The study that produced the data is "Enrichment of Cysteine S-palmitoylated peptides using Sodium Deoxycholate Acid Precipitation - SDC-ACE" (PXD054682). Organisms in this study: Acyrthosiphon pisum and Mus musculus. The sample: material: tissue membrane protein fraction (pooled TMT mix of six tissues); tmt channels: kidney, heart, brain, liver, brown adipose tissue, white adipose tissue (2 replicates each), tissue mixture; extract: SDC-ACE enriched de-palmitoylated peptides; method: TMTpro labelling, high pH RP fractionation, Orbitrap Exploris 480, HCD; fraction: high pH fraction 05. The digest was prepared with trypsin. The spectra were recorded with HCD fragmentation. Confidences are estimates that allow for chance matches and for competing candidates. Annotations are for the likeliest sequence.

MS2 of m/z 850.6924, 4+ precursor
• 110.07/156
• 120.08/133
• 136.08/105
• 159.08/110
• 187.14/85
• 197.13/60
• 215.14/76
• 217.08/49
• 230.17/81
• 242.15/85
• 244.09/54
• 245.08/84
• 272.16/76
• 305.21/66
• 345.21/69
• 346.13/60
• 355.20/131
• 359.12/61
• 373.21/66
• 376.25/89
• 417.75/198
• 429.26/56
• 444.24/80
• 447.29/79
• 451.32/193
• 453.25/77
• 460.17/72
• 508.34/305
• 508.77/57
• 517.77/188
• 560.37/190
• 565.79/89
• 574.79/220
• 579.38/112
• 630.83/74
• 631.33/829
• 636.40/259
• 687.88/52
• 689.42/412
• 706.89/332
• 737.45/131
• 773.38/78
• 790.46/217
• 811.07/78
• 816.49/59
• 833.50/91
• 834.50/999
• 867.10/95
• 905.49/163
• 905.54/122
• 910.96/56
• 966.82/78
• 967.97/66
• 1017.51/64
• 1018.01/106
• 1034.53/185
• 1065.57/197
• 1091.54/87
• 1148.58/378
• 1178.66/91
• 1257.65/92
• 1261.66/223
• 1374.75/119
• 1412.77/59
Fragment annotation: 451.32: y_1, 429.26: y_4^2+, 1412.77: y_9, 706.89: y_9^2+, 967.97: y_13^2+, 1017.51: y_14^2+, 773.38: y_16^3+, 159.08: b_2, 272.16: b_3, 373.21: b_4, 355.20: b_4-H2O, 345.21: a_4, 110.07: imm(H), 120.08: imm(F), 136.08: imm(Y), 305.21: tag ion, 1018.01: y_14^2+ isotope
Possible sequences: {"SALTIQLIQNHFVDEYDPTIEDSYRK(+304.21)": "fairly high, 90%"}
Mods: a TMTpro tag on K26 | Calculated monoisotopic mass: 3398.7319 Da | Error: +2.5 ppm | Cleavages seen: 9 of 25 | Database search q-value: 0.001 | Precursor neutral mass: 3398.740 Da | Order not fixed by the main ion series: S1-A2, I5-N10, H11-F12, D14-D17, P18-D22, S23-R25